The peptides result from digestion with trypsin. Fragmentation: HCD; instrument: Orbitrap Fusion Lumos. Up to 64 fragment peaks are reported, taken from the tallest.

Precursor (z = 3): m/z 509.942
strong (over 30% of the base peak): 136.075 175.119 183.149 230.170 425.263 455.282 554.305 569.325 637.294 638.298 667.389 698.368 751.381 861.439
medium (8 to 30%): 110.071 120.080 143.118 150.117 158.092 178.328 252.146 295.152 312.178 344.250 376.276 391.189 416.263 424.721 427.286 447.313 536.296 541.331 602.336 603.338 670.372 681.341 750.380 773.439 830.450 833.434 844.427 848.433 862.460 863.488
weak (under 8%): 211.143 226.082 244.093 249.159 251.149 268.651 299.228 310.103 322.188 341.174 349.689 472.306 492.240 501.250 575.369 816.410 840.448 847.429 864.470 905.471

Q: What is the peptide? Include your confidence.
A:
1) [+229.1629]-PQNEYIELHR (99%)

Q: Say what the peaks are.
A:
y1	175.119
y2	312.178
y3	425.263
y4	554.305
y5	667.389
y6	830.450
b2	455.282
b3	569.325
b4	698.368
b5	861.439
y1-NH3	158.092
y2-NH3	295.152
y4-H2O	536.296
y4-H2O++	268.651
b4-NH3	681.341
a1	299.228
a2	427.286
a3	541.331
a4	670.372
a5	833.434
internal-NE-H2O	226.082
internal-NE	244.093
internal-LH	251.149
imm H	110.071
imm Y	136.075
intact tag	230.170

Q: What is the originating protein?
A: Ribosome biogenesis protein NSA2 homolog (NSA2, O95478), residues 2 to 11.

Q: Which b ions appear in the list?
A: b2, b3, b4 and b5.